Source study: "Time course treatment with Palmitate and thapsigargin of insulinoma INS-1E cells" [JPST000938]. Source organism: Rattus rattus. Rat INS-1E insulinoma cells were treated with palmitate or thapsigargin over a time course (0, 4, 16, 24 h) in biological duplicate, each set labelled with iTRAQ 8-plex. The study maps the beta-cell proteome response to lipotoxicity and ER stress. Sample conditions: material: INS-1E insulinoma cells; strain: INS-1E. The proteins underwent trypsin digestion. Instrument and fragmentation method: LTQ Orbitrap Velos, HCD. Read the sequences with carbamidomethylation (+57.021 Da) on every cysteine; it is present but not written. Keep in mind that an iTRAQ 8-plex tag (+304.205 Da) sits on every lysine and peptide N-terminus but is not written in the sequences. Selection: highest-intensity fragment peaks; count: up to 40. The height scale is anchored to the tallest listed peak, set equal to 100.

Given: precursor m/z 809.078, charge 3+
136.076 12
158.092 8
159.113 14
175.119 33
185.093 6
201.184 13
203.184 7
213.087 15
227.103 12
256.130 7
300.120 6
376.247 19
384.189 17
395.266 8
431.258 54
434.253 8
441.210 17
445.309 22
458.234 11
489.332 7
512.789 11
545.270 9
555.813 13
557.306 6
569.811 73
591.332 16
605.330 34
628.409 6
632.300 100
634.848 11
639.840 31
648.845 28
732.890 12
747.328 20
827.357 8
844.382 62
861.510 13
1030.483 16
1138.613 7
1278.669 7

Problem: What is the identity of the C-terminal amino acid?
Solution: Residue: arginine (R).

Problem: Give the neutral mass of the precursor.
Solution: Computed: 2424.212 Da. Method: (m/z − 1.00728) × 3.

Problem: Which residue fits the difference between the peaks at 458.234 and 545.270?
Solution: The two peaks differ by 87.036; this matches serine (S), residue mass 87.032.

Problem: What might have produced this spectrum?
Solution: ALRTDYNASVSVPDSSGPER
Match confidence: 99%

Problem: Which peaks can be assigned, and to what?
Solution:
imm(Y)	136.076
y1-NH3	158.092
y1	175.119
internal PD-CO	185.093
internal PD	213.087
internal PE	227.103
internal PDS	300.120
b1	376.247
y3-NH3	384.189
b5^2	431.258
y4-NH3	441.210
y4	458.234
b2	489.332
b6^2	512.789
y5	545.270
b7^2	569.811
b8^2	605.330
b3-NH3	628.409
y6	632.300
b9-H2O^2	639.840
b9^2	648.845
b11-H2O^2	732.890
y7	747.328
y8-NH3	827.357
y8	844.382
b5	861.510
y10	1030.483
b7	1138.613
b9-H2O	1278.669

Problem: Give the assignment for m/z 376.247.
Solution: m/z 376.247: b1, the first residue (A), charge 1+.